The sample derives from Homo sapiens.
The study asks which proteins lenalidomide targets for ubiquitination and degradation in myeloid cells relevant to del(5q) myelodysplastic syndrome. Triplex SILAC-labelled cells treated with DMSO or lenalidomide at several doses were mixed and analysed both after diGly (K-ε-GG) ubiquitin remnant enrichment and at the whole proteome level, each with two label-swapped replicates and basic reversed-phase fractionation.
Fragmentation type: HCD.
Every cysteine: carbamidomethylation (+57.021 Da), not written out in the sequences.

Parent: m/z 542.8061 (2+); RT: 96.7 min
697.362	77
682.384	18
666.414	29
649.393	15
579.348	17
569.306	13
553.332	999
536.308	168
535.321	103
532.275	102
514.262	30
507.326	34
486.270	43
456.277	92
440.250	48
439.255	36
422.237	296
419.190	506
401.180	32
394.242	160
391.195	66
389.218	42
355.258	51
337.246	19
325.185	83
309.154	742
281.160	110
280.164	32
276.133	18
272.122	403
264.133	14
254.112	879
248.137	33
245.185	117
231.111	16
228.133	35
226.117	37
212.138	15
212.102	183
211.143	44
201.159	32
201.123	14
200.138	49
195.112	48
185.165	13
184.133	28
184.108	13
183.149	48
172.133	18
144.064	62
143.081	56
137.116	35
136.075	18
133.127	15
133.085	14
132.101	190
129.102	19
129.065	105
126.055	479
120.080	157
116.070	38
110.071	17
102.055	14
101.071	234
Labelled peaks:
132.10	y1
245.19	y2
456.28	y4
553.33	y5
666.41	y6
144.06	b1
272.12	b2
419.19	b3
532.28	b4
439.26	y4-17
536.31	y5-17
649.39	y6-17
254.11	b2-18
401.18	b3-18
514.26	b4-18
116.07	a1
391.20	a3
183.15	int(LP-28)
184.11	int(PN-28)
195.11	int(PP)
200.14	int(NL-28)
211.14	int(LP)
212.10	int(PN)
228.13	int(NL)
248.14	int(QF-28)
276.13	int(QF)
309.15	int(PPN)
325.19	int(PNL)
389.22	int(QFL)
422.24	int(LPPN)
486.27	int(QFLP)
101.07	immonium Q
120.08	immonium F
Top hit: (ac)-TQFLPPNLL
Certainty: firm
Error: +1.1 ppm | Bonds covered: 7 of 8 | Protein: U1 small nuclear ribonucleoprotein 70 kDa (SNRNP70, P08621) | Protein positions: 2-10 | Residues the ladder does not order: P6-N7